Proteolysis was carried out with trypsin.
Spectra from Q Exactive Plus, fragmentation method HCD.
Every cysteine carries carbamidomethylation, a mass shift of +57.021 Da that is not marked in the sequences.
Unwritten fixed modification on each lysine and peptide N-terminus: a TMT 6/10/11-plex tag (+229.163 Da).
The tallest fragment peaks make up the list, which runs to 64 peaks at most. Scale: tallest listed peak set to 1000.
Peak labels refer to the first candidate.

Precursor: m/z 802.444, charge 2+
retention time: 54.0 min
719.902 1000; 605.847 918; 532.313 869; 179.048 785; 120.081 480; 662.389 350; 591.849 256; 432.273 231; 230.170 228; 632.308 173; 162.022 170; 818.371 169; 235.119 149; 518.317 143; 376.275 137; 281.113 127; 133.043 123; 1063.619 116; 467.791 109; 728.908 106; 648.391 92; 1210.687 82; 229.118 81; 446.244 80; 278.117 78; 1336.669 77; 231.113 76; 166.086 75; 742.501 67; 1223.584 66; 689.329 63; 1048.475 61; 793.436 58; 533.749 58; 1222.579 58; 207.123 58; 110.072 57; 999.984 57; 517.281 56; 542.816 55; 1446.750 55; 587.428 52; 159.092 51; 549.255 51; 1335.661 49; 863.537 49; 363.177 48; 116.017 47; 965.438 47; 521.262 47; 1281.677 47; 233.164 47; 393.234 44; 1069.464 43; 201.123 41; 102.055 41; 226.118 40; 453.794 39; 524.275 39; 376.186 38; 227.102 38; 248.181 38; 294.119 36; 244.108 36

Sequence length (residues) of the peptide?
The peptide has 9 residues.

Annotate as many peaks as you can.
Imm-E (102.06), Imm-F (120.08), y1 (166.09), LD-CO internal (201.12), LD internal (229.12), intact tag (230.17), y2 (281.11), y3-H2O (376.19), b4^2+ (467.79), b5^2+ (532.31), b1 (587.43), b6^2+ (605.85), b7^2+ (662.39), b8^2+ (719.90), prec-H2O^2+ (793.44), b3 (863.54), b5 (1063.62), b6 (1210.69)

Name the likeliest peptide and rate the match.
KFEAEFLDF - 99%